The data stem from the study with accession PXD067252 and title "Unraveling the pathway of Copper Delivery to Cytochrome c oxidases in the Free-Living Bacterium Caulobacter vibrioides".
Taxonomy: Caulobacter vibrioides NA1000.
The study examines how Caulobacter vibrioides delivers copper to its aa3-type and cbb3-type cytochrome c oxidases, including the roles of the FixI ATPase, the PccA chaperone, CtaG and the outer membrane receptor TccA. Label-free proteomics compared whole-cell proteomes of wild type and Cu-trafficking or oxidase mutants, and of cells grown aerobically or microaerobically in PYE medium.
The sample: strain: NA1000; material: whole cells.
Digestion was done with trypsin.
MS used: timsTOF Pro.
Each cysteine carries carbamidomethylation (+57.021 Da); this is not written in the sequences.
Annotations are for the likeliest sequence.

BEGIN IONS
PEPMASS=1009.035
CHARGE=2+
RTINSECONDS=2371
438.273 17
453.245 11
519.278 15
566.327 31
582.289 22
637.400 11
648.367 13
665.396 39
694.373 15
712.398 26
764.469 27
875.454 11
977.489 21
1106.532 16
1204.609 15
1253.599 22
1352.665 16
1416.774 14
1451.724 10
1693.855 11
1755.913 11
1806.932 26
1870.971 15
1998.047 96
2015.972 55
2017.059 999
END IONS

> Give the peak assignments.
m/z 519.278: y4
m/z 977.489: y9
m/z 1106.532: y10
m/z 1253.599: y11
m/z 1352.665: y12
m/z 1451.724: y13
m/z 1693.855: y15
m/z 1806.932: y16
m/z 438.273: b4
m/z 566.327: b5
m/z 665.396: b6
m/z 764.469: b7
m/z 1755.913: b16
m/z 1870.971: b17
m/z 648.367: b6-NH3
m/z 637.400: a6
m/z 2017.059: p

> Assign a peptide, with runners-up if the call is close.
* PIINQVVFEGNSSLKEDK (confidence 0.99)

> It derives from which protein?
Outer membrane protein assembly factor BamA (bamA, A0A0H3C9L0), residues 110 to 127.

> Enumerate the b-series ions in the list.
b4, b5, b6, b7, b16 and b17.

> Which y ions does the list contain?
y4, y9, y10, y11, y12, y13, y15 and y16.